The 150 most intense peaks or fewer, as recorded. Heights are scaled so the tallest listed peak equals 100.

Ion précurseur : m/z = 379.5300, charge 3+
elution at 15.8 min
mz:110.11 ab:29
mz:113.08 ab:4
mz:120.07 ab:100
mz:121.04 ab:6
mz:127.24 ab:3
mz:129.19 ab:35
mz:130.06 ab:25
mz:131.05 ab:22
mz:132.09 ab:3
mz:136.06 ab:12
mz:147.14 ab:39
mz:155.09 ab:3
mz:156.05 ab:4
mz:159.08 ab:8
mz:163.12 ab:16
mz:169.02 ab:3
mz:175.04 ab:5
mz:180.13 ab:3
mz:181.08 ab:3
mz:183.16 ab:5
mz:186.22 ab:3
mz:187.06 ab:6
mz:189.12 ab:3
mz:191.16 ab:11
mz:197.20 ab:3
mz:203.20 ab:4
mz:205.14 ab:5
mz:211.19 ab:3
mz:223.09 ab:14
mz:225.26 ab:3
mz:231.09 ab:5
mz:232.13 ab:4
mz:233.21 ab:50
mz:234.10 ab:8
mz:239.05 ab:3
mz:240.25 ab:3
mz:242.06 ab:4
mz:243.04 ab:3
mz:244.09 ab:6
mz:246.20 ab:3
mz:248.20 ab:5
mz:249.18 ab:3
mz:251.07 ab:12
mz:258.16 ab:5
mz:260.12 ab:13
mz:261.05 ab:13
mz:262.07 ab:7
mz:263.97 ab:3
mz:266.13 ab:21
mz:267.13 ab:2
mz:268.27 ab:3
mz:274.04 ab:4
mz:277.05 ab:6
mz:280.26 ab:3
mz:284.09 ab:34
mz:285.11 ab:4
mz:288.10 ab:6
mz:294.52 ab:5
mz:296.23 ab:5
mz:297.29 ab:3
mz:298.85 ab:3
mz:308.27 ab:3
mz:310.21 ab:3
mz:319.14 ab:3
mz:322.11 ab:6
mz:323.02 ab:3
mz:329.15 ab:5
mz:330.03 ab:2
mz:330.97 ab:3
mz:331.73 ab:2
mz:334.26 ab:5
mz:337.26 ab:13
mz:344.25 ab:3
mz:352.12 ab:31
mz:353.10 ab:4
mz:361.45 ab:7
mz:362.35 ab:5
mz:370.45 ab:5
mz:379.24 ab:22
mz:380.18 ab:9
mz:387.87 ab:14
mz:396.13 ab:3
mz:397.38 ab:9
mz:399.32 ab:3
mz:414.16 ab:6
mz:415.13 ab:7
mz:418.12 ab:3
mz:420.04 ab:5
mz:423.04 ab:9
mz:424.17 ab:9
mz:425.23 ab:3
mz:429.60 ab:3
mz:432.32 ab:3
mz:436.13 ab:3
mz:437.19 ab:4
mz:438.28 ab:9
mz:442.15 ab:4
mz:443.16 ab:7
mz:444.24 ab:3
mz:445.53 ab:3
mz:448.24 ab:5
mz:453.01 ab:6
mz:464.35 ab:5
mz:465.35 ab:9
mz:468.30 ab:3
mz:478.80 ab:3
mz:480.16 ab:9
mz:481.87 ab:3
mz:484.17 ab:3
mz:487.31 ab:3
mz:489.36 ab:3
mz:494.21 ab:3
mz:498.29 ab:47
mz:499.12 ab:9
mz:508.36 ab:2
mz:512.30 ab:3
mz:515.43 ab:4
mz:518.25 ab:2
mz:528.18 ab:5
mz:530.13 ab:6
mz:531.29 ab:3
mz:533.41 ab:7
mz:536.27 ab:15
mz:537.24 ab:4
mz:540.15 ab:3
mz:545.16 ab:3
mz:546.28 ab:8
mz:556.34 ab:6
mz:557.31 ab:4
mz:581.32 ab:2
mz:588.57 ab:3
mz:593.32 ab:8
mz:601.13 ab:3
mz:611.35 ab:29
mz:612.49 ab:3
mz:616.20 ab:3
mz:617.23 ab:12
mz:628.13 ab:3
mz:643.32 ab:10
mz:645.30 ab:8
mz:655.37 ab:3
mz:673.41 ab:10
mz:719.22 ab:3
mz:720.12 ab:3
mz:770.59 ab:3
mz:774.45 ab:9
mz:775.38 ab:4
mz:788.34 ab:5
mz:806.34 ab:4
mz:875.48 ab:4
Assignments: 147.14 [y1], 260.12 [y2], 423.04 [y3], 536.27 [y4], 673.41 [y5], 337.26 [y5 2+], 774.45 [y6], 387.87 [y6 2+], 875.48 [y7], 438.28 [y7 2+], 159.08 [b2], 129.19 [y1-H2O], 110.11 [imm H], 136.06 [imm Y], 537.24 [y4 isotope], 775.38 [y6 isotope]
Peptide call: ASCTTHLYIK 99%
Mods: none
Error: -1.2 ppm
Intensity explained: 19%
Bond coverage: 8 of 9
Order not shown by the fragments: A1-S2

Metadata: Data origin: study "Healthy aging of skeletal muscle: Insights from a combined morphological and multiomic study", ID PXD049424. The sample was sourced from Homo sapiens. The protease used was trypsin. The measurements used Orbitrap Fusion Lumos as the mass spectrometer and HCD for fragmentation. Low-resolution MS/MS; allow 0.5 m/z on fragment masses.